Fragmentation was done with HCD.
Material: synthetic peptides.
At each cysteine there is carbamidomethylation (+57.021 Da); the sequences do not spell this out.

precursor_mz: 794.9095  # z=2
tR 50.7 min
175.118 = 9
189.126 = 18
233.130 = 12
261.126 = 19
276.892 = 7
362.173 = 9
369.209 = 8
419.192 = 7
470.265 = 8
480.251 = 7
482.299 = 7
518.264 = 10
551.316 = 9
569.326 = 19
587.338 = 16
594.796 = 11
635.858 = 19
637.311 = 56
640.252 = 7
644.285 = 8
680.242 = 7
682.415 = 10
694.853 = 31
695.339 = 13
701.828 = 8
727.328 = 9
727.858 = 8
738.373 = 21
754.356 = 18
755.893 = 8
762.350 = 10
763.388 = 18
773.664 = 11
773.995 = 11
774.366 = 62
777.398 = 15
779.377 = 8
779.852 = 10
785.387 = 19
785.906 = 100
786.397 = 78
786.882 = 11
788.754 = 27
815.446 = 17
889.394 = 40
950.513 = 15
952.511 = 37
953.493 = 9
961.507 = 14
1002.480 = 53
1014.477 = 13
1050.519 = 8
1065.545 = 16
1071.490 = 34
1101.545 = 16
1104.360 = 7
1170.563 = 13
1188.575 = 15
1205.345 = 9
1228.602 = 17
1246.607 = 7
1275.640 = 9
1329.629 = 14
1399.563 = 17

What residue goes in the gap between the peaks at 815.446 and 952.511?
The two peaks differ by 137.065; this matches histidine (H), residue mass 137.059.

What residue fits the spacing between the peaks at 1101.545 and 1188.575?
A difference of 87.030 is observed; it matches serine (S), residue mass 87.032.

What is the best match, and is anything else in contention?
LSLSSVLDHPFMSR (99%)

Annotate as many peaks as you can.
y1 = 175.118, b5-H2O = 470.265, b6-H2O = 569.326, b6 = 587.338, y10 2+ = 594.796, y5 = 637.311, b7-H2O = 682.415, y12 2+ = 694.853, y13 2+ = 738.373, y6 = 774.366, precursor-H2O 2+ = 785.906, precursor-NH3 2+ = 786.397, b8 = 815.446, y7 = 889.394, b9 = 952.511, y8 = 1002.480, y9 = 1101.545, y10-H2O = 1170.563, y10 = 1188.575

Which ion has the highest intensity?
m/z 785.906, ion precursor-H2O 2+, the whole peptide after loss of water.

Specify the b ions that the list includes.
b6, b8 and b9.

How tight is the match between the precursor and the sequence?
The computed m/z is 794.9112; the error is therefore -2.2 ppm.

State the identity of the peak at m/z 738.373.
m/z 738.373 is y13 2+: the last 13 residues (SLSSVLDHPFMSR), charge 2+.